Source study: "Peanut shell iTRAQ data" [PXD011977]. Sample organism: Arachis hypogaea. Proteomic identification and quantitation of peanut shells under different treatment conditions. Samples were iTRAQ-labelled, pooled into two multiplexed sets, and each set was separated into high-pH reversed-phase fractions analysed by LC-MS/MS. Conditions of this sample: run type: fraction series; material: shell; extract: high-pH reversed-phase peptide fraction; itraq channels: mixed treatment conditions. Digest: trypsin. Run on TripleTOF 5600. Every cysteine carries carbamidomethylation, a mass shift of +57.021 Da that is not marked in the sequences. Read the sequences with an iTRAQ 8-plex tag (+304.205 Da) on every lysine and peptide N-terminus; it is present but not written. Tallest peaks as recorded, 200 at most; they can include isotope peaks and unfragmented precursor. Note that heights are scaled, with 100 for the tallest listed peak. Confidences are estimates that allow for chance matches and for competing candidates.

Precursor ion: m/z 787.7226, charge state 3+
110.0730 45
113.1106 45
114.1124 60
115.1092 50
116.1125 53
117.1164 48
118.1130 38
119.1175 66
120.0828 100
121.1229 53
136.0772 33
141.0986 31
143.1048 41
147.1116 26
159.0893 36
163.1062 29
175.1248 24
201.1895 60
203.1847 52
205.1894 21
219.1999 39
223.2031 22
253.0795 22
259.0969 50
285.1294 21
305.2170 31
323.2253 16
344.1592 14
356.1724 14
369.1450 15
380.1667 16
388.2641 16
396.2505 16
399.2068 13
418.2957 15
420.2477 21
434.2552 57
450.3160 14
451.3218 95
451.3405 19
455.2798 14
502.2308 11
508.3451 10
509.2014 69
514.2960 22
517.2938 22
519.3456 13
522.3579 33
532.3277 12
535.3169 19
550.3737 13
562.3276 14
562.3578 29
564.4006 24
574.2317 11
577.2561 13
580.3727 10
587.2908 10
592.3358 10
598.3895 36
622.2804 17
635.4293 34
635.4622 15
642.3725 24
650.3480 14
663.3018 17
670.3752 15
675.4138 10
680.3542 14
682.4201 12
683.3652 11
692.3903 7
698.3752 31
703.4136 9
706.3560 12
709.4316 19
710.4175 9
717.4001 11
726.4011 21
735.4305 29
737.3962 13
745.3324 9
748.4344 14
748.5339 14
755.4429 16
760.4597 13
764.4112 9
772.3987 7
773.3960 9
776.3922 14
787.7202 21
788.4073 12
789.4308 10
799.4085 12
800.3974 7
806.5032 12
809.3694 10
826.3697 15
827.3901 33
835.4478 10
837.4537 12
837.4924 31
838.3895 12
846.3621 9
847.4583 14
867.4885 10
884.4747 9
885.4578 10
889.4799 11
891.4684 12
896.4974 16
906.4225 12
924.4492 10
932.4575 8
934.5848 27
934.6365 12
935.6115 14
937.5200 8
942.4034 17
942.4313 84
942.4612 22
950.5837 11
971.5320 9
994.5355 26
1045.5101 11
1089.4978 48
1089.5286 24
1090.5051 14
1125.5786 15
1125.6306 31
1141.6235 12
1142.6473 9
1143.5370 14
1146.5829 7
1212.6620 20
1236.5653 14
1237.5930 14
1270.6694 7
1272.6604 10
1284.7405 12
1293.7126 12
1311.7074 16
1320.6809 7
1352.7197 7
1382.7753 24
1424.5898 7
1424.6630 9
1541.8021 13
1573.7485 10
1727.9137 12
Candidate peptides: {"ETYEDFFMGMAHFK": "99%"}
Modified residues: only the fixed ones
Chemical formula: C95[13C]14H157N23[15N]2O29S2
Matched intensity: 34%
Bond coverage: 11 of 13
Peaks accounted for:
110.0730: immonium H
113.1106: reporter
114.1124: reporter
115.1092: reporter
116.1125: reporter
117.1164: reporter
118.1130: reporter
119.1175: reporter
121.1229: reporter
136.0772: immonium Y
356.1724: internal AHF
434.2552: b1
451.3218: y1
517.2938: b2-H2O
580.3727: y2-H2O
598.3895: y2
670.3752: a3
680.3542: b3-H2O
698.3752: b3
735.4305: y3
787.7202: precursor³⁺
799.4085: a4
827.3901: b4
937.5200: y5
942.4313: b5
994.5355: y6
1089.4978: b6
1090.5051: b6 iso1
1125.5786: y7
1236.5653: b7
1272.6604: y8